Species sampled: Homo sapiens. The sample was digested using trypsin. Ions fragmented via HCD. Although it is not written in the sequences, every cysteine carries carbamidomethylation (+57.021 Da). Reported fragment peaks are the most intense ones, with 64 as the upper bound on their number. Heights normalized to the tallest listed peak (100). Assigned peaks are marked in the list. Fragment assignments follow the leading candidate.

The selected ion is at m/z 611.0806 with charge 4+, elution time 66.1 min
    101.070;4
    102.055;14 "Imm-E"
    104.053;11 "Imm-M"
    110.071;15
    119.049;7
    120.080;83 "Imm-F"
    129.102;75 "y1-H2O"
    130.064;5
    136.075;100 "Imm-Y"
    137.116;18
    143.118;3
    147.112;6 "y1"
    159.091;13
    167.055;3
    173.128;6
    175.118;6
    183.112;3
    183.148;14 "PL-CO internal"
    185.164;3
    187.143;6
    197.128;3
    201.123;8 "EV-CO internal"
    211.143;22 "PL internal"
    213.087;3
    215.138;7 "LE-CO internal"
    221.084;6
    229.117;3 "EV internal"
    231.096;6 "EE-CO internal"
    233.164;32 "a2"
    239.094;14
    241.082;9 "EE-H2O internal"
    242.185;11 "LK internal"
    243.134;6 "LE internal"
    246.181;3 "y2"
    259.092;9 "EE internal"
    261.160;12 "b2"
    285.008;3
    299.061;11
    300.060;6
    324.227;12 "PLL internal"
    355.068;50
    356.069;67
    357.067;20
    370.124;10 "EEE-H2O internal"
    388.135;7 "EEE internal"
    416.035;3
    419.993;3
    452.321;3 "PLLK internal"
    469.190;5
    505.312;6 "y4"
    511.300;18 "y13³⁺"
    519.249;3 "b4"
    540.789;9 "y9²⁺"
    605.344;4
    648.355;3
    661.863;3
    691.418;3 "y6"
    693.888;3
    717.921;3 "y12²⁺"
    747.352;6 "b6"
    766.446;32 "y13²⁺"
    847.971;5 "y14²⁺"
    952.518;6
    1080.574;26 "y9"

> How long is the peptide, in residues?
Its length is 20 residues.

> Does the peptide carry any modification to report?
No, none.

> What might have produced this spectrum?
FLEEEVYPLLKPYESVMKVK, 99%

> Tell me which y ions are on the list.
y1, y2, y4, y6, y9, y12, y13 and y14.

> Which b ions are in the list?
b2, b4 and b6.